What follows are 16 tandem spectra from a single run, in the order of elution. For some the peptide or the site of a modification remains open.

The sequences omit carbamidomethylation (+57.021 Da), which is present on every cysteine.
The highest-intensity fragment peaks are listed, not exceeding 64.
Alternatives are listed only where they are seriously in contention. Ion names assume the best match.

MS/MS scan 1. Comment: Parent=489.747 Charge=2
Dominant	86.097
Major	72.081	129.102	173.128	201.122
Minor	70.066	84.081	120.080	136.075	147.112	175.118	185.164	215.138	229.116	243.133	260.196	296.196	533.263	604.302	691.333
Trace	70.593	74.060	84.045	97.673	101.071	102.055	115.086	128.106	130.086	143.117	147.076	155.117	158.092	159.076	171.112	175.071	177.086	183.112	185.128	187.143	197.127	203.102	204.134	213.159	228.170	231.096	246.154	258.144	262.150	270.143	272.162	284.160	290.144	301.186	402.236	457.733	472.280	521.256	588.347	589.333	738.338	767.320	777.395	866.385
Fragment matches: 175.118 (y1 +R), 290.144 (y2 +D), 604.302 (y6), 691.333 (y7 +S), 175.071 (b2 +SS), 158.092 (y1-NH3), 270.143 (b3-H2O), 147.076 (a2), 258.144 (internal ASV), 272.162 (internal LSA), 72.081 (imm. V), 86.097 (imm. L/I)
Peptide candidates:
#1 SSLSASVGDR (confidence 90%)
Bond coverage: 5 of 9 | Order taken from the database: A5-G8

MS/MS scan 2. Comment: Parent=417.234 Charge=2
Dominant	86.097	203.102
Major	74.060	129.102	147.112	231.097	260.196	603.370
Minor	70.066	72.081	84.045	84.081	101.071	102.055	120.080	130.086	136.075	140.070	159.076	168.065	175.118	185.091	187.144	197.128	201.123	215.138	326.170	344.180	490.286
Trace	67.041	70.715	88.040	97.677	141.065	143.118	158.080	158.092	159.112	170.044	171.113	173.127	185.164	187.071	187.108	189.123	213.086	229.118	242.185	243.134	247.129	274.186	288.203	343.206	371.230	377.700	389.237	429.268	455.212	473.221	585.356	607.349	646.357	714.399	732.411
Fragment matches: 147.112 (y1 +K), 260.196 (y2 +I), 389.237 (y3 +Q(+0.98)), 490.286 (y4 +T), 603.370 (y5 +L), 732.411 (y6 +E), 231.097 (b2 +TE), 344.180 (b3 +L), 129.102 (y1-H2O), 130.086 (y1-NH3), 242.185 (y2-H2O), 371.230 (y3-H2O), 585.356 (y5-H2O), 714.399 (y6-H2O), 213.086 (b2-H2O), 326.170 (b3-H2O), 74.060 (a1), 203.102 (a2), 187.144 (internal LT-CO), 197.128 (internal LT-H2O), 215.138 (internal LT), 243.134 (internal EL), 473.221 (internal ELTQ(+0.98)), 84.045 (imm. E-H2O), 84.081 (imm. K-NH3), 86.097 (imm. L/I), 102.055 (imm. E)
Peptide candidates:
#1 TELTQ(+0.98)IK (confidence 99%)
Bond coverage: 6 of 6 | Order taken from the database: none

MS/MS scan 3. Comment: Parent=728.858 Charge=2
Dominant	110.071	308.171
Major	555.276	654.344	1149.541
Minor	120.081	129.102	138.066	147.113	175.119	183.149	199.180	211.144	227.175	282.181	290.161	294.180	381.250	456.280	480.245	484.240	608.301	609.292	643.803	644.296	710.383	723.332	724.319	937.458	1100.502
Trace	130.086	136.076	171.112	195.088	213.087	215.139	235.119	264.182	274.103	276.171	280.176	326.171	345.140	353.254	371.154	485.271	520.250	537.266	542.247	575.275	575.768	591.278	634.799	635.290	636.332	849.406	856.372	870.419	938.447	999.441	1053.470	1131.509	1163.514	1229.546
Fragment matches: 147.113 (y1 +K), 294.180 (y2 +F), 480.245 (y4 +GE), 608.301 (y5 +Q), 723.332 (y6 +N(+0.98)), 937.458 (y8 +TL), 1149.541 (y10 +PD), 575.275 (y10(2+)), 643.803 (y11(2+) +H), 171.112 (b2 +LG), 308.171 (b3 +H), 520.250 (b5 +PD), 849.406 (b8 +TLN(+0.98)), 129.102 (y1-H2O), 130.086 (y1-NH3), 276.171 (y2-H2O), 591.278 (y5-NH3), 634.799 (y11-H2O(2+)), 635.290 (y11-NH3(2+)), 290.161 (b3-H2O), 280.176 (a3), 195.088 (internal GH), 213.087 (internal PD), 215.139 (internal TL), 235.119 (internal HP), 542.247 (internal PDTLN(+0.98)), 110.071 (imm. H), 120.081 (imm. F)
Peptide candidates:
#1 LGHPDTLN(+0.98)QGEFK (confidence 98%)
Bond coverage: 8 of 12 | Order taken from the database: L1-G2, P4-D5, T6-L7, G10-E11

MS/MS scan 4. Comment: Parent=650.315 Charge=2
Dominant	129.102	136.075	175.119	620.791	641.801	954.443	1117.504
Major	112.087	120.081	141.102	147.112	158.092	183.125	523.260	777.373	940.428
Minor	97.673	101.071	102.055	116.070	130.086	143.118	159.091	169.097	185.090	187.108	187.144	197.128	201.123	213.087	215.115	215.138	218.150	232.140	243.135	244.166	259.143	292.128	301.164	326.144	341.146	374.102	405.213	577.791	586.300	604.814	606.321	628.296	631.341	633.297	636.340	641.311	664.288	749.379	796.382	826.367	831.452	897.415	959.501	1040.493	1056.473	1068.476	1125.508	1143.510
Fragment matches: 175.119 (y1 +R), 232.140 (y2 +G), 523.260 (y4 +YQ), 636.340 (y5 +I), 796.382 (y6 +C), 897.415 (y7 +T), 954.443 (y8 +G), 1117.504 (y9 +Y), 183.125 (b1 +(+26.02)-R), 664.288 (b5), 777.373 (b6 +I), 940.428 (b7 +Y), 1068.476 (b8 +Q), 1125.508 (b9 +G), 158.092 (y1-NH3), 215.115 (y2-NH3), 749.379 (a6), 1040.493 (a8), 641.311 (precursor-H2O(2+)), 641.801 (precursor-NH3(2+)), 292.128 (internal YQ), 405.213 (internal IYQ), 101.071 (imm. Q), 112.087 (imm. R-NH3), 136.075 (imm. Y)
Peptide candidates:
#1 (+26.02)-RYGTCIYQGR (confidence 85%)
#2 none of these (confidence 15%)
Bond coverage: 9 of 9 | Order taken from the database: none

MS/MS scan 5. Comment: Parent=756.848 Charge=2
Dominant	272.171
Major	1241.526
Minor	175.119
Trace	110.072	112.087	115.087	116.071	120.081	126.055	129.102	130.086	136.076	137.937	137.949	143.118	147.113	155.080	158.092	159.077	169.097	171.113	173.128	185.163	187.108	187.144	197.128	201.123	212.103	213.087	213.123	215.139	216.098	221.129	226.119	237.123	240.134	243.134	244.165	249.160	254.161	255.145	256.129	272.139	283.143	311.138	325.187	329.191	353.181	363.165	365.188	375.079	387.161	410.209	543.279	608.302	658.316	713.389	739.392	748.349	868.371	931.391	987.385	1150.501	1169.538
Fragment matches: nothing assigned
Peptide candidates: unassigned

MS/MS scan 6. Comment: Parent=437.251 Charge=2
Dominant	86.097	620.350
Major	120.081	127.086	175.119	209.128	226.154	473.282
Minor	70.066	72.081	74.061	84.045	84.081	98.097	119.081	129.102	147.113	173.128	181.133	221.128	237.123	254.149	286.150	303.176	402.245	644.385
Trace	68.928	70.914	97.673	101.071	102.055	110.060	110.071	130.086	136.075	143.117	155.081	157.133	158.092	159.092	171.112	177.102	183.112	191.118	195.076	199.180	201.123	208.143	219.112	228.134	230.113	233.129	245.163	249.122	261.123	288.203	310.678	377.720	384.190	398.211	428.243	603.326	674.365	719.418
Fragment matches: 175.119 (y1 +R), 303.176 (y2 +Q), 402.245 (y3 +V), 473.282 (y4 +A), 620.350 (y5 +F), 310.678 (y5(2+)), 719.418 (y6 +V), 155.081 (b1 +(+26.02)-Q), 254.149 (b2 +V), 158.092 (y1-NH3), 286.150 (y2-NH3), 603.326 (y5-NH3), 237.123 (b2-NH3), 384.190 (b3-NH3), 127.086 (a1), 226.154 (a2), 428.243 (precursor-H2O(2+)), 143.117 (internal AV-CO), 171.112 (internal AV), 191.118 (internal FA-CO), 219.112 (internal FA), 228.134 (internal VQ), 72.081 (imm. V), 84.045 (imm. Q-NH3), 101.071 (imm. Q), 120.081 (imm. F)
Peptide candidates:
#1 (+26.02)-QVFAVQR (confidence 85%)
#2 none of these (confidence 15%)
Bond coverage: 6 of 6 | Order taken from the database: none

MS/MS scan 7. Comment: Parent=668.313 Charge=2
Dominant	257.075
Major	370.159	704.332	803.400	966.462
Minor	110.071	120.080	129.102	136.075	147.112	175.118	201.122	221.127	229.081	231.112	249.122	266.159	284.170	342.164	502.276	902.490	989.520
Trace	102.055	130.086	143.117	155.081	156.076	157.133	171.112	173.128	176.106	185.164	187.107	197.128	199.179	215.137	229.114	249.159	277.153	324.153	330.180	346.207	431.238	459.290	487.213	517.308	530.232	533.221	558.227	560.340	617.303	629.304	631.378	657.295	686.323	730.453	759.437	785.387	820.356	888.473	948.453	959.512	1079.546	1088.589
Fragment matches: 147.112 (y1 +K), 284.170 (y2 +H), 431.238 (y3 +F), 502.276 (y4 +A), 617.303 (y5 +D), 704.332 (y6 +S), 803.400 (y7 +V), 966.462 (y8 +Y), 1079.546 (y9 +L), 257.075 (b2 +(+26.02)-DD), 370.159 (b3 +L), 533.221 (b4 +Y), 129.102 (y1-H2O), 130.086 (y1-NH3), 266.159 (y2-H2O), 686.323 (y6-H2O), 785.387 (y7-H2O), 948.453 (y8-H2O), 229.081 (a2), 342.164 (a3), 187.107 (internal VS), 249.159 (internal LY-CO), 277.153 (internal LY), 110.071 (imm. H), 120.080 (imm. F), 136.075 (imm. Y)
Peptide candidates:
#1 (+26.02)-DDLYVSDAFHK (confidence 90%)
Bond coverage: 9 of 10 | Order taken from the database: D1-D2

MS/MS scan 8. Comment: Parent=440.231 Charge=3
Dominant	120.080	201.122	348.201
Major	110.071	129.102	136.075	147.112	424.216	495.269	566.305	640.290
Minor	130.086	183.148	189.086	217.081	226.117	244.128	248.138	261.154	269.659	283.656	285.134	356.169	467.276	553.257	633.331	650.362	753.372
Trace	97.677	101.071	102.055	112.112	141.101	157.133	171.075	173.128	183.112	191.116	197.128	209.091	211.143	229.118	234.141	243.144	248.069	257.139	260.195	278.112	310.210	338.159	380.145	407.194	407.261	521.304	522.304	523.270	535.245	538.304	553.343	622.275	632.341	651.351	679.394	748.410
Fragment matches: 147.112 (y1 +K), 261.154 (y2 +N), 424.216 (y3 +Y), 553.257 (y4 +E), 640.290 (y5 +S), 753.372 (y6 +I), 211.143 (b2 +(+26.02)-AL), 348.201 (b3 +H), 495.269 (b4 +F), 248.138 (b4(2+)), 566.305 (b5 +A), 283.656 (b5(2+)), 679.394 (b6 +I), 129.102 (y1-H2O), 130.086 (y1-NH3), 243.144 (y2-H2O), 244.128 (y2-NH3), 407.194 (y3-NH3), 535.245 (y4-H2O), 622.275 (y5-H2O), 748.410 (b7-H2O), 183.148 (a2), 467.276 (a4), 173.128 (internal IS-CO), 183.112 (internal IS-H2O), 189.086 (internal SE-CO), 201.122 (internal IS), 217.081 (internal SE), 257.139 (internal HF-CO), 278.112 (internal YN), 285.134 (internal HF), 356.169 (internal HFA), 380.145 (internal SEY), 102.055 (imm. E), 110.071 (imm. H), 120.080 (imm. F), 136.075 (imm. Y)
Peptide candidates:
#1 (+26.02)-ALHFAISEYNK (confidence 85%)
#2 none of these (confidence 15%)
Bond coverage: 9 of 10 | Order taken from the database: A1-L2

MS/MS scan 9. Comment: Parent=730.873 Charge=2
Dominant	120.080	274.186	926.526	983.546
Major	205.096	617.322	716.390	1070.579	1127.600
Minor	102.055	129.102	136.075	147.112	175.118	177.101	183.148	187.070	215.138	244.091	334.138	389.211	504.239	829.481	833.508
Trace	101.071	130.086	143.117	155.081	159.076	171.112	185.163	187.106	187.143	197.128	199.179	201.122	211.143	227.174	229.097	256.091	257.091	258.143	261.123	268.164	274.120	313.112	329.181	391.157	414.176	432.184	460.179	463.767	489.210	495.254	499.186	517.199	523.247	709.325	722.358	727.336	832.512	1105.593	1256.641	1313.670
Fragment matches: 175.118 (y1 +R), 274.186 (y2 +V), 389.211 (y3 +D), 504.239 (y4 +D), 617.322 (y5 +L), 716.390 (y6 +V), 829.481 (y7 +I), 926.526 (y8 +P), 463.767 (y8(2+)), 983.546 (y9 +G), 1070.579 (y10 +S), 1127.600 (y11 +G), 1256.641 (y12 +Q(+0.98)), 1313.670 (y13 +G), 205.096 (b2 +FG), 334.138 (b3 +Q(+0.98)), 391.157 (b4 +G), 460.179 (b5-H2O), 517.199 (b6-H2O), 727.336 (b8-H2O), 177.101 (a2), 722.358 (precursor-NH3(2+)), 155.081 (internal GP), 159.076 (internal GQ(+0.98)-CO), 183.148 (internal PI-CO), 187.070 (internal GQ(+0.98)), 211.143 (internal PI), 244.091 (internal GQ(+0.98)G), 268.164 (internal GPI), 120.080 (imm. F)
Peptide candidates:
#1 FGQ(+0.98)GSGPIVLDDVR (confidence 99%)
Bond coverage: 13 of 13 | Order taken from the database: none

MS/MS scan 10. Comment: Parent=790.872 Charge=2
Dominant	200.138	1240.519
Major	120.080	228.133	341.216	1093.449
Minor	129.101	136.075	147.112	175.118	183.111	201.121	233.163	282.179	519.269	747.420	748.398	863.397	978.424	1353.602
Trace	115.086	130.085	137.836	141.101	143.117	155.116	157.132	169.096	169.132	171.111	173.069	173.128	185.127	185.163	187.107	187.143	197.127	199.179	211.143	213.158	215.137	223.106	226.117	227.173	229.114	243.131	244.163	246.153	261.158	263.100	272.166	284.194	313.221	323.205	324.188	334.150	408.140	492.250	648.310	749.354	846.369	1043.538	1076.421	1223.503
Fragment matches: 175.118 (y1 +R), 246.153 (y2 +A), 519.269 (y4 +CL), 648.310 (y5 +E), 749.354 (y6 +T), 863.397 (y7 +N), 978.424 (y8 +D), 1093.449 (y9 +N(+0.98)), 1240.519 (y10 +F), 1353.602 (y11 +L), 228.133 (b2 +NL), 341.216 (b3 +L), 846.369 (y7-NH3), 1076.421 (y9-NH3), 323.205 (b3-H2O), 324.188 (b3-NH3), 200.138 (a2), 313.221 (a3), 157.132 (internal LA-CO), 185.127 (internal LA), 199.179 (internal LL-CO), 227.173 (internal LL), 233.163 (internal LF-CO), 261.158 (internal LF), 263.100 (internal FN(+0.98)), 120.080 (imm. F)
Peptide candidates:
#1 NLLFN(+0.98)DNTECLAR (confidence 99%)
Bond coverage: 10 of 12 | Order taken from the database: N1-L2, C10-L11

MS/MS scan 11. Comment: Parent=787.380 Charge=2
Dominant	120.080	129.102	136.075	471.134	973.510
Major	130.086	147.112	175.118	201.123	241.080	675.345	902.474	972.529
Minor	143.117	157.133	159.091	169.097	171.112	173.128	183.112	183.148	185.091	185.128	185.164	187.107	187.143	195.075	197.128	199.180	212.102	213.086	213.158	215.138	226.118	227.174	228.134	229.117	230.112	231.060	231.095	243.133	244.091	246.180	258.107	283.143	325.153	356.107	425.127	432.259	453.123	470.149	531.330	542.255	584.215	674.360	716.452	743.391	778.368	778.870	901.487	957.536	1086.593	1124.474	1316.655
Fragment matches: 147.112 (y1 +K), 246.180 (y2 +V), 432.259 (y3 +W), 675.345 (y5 +NQ(+0.98)), 902.474 (y7 +NI), 973.510 (y8 +A), 1086.593 (y9 +L), 1316.655 (y11 +DD), 258.107 (b2 +QE), 129.102 (y1-H2O), 130.086 (y1-NH3), 241.080 (b2-NH3), 356.107 (b3-NH3), 470.149 (b4-H2O), 471.134 (b4-NH3), 584.215 (b5-NH3), 1124.474 (b10-H2O), 230.112 (a2), 778.368 (precursor-H2O(2+)), 778.870 (precursor-NH3(2+)), 157.133 (internal LA-CO), 185.128 (internal LA), 201.123 (internal DL-CO), 228.134 (internal NI), 229.117 (internal DL), 231.060 (internal DD), 244.091 (internal NQ(+0.98)), 159.091 (imm. W)
Peptide candidates:
#1 QEDDLANINQ(+0.98)WVK (confidence 50%)
#2 QEDDLANIN(+0.98)QWVK (confidence 30%)
#3 QEDDLAN(+0.98)INQWVK (confidence 20%)

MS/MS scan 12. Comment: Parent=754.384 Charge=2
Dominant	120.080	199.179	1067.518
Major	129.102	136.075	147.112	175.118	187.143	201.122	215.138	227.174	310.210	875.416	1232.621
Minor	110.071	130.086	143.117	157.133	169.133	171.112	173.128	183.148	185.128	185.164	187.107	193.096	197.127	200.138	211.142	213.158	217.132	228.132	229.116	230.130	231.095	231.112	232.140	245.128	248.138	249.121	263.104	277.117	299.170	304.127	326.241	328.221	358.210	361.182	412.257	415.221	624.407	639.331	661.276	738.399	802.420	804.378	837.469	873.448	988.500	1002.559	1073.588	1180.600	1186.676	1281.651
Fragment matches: 175.118 (y1 +R), 232.140 (y2 +G), 361.182 (y3 +Q(+0.98)), 804.378 (y7), 875.416 (y8 +A), 988.500 (y9 +L), 1232.621 (y11 +PF), 248.138 (a2), 358.210 (internal PFL), 120.080 (imm. F)
Peptide candidates:
#1 QFPFLASIQN(+0.98)Q(+0.98)GR (confidence 75%)
#2 QFPFLASIQ(+0.98)NQ(+0.98)GR (confidence 25%)

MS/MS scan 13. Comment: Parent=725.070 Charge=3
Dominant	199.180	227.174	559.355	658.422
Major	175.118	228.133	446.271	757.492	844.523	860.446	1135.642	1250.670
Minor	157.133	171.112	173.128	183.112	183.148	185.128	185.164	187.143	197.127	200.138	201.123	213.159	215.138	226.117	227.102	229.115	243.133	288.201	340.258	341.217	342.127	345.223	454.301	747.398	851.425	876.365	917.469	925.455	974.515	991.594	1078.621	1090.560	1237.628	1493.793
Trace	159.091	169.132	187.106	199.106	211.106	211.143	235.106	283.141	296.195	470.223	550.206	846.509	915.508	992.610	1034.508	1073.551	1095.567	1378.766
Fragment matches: 175.118 (y1 +R), 288.201 (y2 +L), 345.223 (y3 +G), 446.271 (y4 +T), 559.355 (y5 +I), 658.422 (y6 +V), 757.492 (y7 +V), 844.523 (y8 +S), 991.594 (y9 +F), 1078.621 (y10 +S), 1135.642 (y11 +G), 1250.670 (y12 +D), 1378.766 (y13 +K), 1493.793 (y14 +D), 747.398 (y14(2+)), 860.446 (y16(2+) +PQ(+0.98)), 917.469 (y17(2+) +N), 227.174 (b2 +IL), 340.258 (b3 +L), 454.301 (b4 +N), 1095.567 (b10), 199.180 (a2), 171.112 (internal GL), 185.164 (internal VI-CO), 187.106 (internal SV), 187.143 (internal IT-CO), 197.127 (internal IT-H2O), 199.106 (internal PQ(+0.98)-CO), 200.138 (internal LN-CO), 213.159 (internal VI), 215.138 (internal IT), 227.102 (internal PQ(+0.98)), 228.133 (internal LN), 235.106 (internal SF), 341.217 (internal LLN), 342.127 (internal PQ(+0.98)D), 470.223 (internal PQ(+0.98)DK)
Peptide candidates:
#1 ILLNPQ(+0.98)DKDGSFSVVITGLR (confidence 95%)
Bond coverage: 17 of 19 | Order taken from the database: P5-Q6

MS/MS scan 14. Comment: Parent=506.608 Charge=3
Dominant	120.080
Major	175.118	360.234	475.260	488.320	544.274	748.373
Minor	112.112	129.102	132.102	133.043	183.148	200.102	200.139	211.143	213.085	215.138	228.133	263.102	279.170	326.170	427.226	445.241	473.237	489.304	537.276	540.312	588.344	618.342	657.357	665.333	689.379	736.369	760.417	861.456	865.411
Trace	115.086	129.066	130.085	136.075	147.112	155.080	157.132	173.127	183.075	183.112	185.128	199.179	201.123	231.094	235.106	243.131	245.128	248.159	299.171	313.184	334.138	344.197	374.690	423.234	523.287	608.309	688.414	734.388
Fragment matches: 175.118 (y1 +R), 360.234 (y3 +GK), 475.260 (y4 +D), 588.344 (y5 +L), 748.373 (y6 +C), 374.690 (y6(2+)), 861.456 (y7 +L), 523.287 (y9(2+) +AL), 211.143 (b2 +(+26.02)-LA), 326.170 (b3 +D), 473.237 (b4 +F), 544.274 (b5 +A), 657.357 (b6 +L), 112.112 (a1), 183.148 (a2), 445.241 (a4), 157.132 (internal AL-CO), 185.128 (internal AL), 235.106 (internal DF-CO), 263.102 (internal DF), 334.138 (internal ADF), 120.080 (imm. F), 133.043 (imm. C(cam))
Peptide candidates:
#1 (+26.02)-LADFALLCLDGKR (confidence 90%)
Bond coverage: 10 of 12 | Order taken from the database: L1-A2, G11-K12

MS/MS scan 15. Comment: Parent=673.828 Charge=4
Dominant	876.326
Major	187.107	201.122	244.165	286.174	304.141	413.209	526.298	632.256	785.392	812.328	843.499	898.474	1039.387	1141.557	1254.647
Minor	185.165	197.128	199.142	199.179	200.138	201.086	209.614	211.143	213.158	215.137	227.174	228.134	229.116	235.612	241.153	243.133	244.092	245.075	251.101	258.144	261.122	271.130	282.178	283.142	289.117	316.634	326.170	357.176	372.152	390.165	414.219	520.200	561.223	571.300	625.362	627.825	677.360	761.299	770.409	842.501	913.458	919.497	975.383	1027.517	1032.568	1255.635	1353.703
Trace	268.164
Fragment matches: 413.209 (y3 +HEK), 526.298 (y4 +L), 625.362 (y5 +V), 785.392 (y6 +C), 898.474 (y7 +L), 1027.517 (y8 +Q(+0.98)), 1141.557 (y9 +N), 1254.647 (y10 +L), 627.825 (y10(2+)), 1353.703 (y11 +V), 677.360 (y11(2+)), 770.409 (y13(2+) +SV), 304.141 (b2 +RM(+15.99)), 561.223 (b4 +PC), 632.256 (b5 +A), 316.634 (b5(2+)), 761.299 (b6 +E), 876.326 (b7 +D), 1039.387 (b8 +Y), 520.200 (b8(2+)), 258.144 (y2-H2O), 372.152 (b6-H2O(2+)), 812.328 (b7-CH4SO), 185.165 (internal VL-CO), 187.107 (internal SV), 199.142 (internal VV), 200.138 (internal LN-CO), 201.086 (internal AE), 201.122 (internal LS), 213.158 (internal VL), 215.137 (internal Q(+0.98)L-CO), 228.134 (internal LN), 243.133 (internal Q(+0.98)L), 244.092 (internal NQ(+0.98)), 245.075 (internal ED), 268.164 (internal SVV-H2O), 286.174 (internal SVV), 357.176 (internal LNQ(+0.98))
Peptide candidates:
#1 RM(+15.99)PCAEDYLSVVLNQ(+0.98)LCVLHEK isolated at M+1 (confidence 75%)
#2 RM(+15.99)PCAEDYLSVVLN(+0.98)QLCVLHEK isolated at M+1 (confidence 15%)

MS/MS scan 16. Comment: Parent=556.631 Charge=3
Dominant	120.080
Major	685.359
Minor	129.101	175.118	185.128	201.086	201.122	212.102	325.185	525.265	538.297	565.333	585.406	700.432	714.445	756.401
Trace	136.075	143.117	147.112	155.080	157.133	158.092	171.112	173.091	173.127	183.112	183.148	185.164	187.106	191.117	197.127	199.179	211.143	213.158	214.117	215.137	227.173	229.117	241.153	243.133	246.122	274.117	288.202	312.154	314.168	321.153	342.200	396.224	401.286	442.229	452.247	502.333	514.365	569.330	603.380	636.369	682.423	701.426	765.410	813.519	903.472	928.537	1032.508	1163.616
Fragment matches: 175.118 (y1 +R), 538.297 (y4 +SLY), 685.359 (y5 +F), 756.401 (y6 +A), 903.472 (y7 +F), 1032.508 (y8 +E), 241.153 (b2 +(+26.02)-IT), 452.247 (b4 +PN), 565.333 (b5 +L), 636.369 (b6 +A), 765.410 (b7 +E), 158.092 (y1-NH3), 321.153 (y2-NH3), 213.158 (a2), 157.133 (internal LA-CO), 173.091 (internal AE-CO), 173.127 (internal SL-CO), 183.112 (internal SL-H2O), 185.128 (internal LA), 201.086 (internal AE), 201.122 (internal SL), 212.102 (internal PN), 314.168 (internal LAE), 325.185 (internal PNL), 396.224 (internal PNLA), 525.265 (internal PNLAE), 120.080 (imm. F), 136.075 (imm. Y)
Peptide candidates:
#1 (+26.02)-ITPNLAEFAFSLYR (confidence 70%)
#2 none of these (confidence 30%)

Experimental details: The sample was obtained from Homo sapiens. Calculus (<10 mg) decalcified with EDTA (Tryps-IN protocol); EDTA supernatant and washed pellet fractions digested with trypsin and Lys-C, C18 StageTip cleanup; LC-MS/MS on Orbitrap Q Exactive Plus. Experimental condition: material: dental calculus (archaeological). Proteolytic enzyme: trypsin. Peptides were fragmented with HCD and the spectra were recorded on Q Exactive Plus.